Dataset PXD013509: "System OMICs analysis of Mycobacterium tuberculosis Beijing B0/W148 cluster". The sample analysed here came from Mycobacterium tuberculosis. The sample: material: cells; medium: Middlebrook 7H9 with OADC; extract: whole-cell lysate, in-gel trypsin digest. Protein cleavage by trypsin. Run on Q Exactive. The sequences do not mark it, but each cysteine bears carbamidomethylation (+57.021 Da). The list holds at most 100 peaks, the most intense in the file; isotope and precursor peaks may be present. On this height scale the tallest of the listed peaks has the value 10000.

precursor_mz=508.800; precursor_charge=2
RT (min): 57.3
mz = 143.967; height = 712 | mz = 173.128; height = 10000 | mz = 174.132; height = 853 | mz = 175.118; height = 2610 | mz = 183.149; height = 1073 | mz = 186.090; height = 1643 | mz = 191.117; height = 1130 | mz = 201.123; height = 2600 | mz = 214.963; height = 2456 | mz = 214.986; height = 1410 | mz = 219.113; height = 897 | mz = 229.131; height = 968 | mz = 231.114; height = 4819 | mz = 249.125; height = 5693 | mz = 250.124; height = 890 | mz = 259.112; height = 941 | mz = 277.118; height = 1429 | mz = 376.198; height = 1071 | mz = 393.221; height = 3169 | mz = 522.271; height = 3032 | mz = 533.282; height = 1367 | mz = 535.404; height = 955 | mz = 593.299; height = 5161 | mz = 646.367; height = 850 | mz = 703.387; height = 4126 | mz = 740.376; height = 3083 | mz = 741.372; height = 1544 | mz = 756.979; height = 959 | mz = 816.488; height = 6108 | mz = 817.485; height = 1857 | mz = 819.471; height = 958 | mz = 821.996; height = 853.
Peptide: TVIGLNMLR
Confidence: secure, 99%
Modified residues: none; Formula: C44H81N13O12S; Backbone bonds with an ion: 5 of 8; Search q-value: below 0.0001; Order not fixed by the main ion series: T1-V2, N6-L8
Explained peaks: 175.118 y1, 533.282 y4, 646.367 y5, 703.387 y6, 816.488 y7, 201.123 b2, 173.128 a2, 174.132 a2 M+1, 817.485 y7 M+1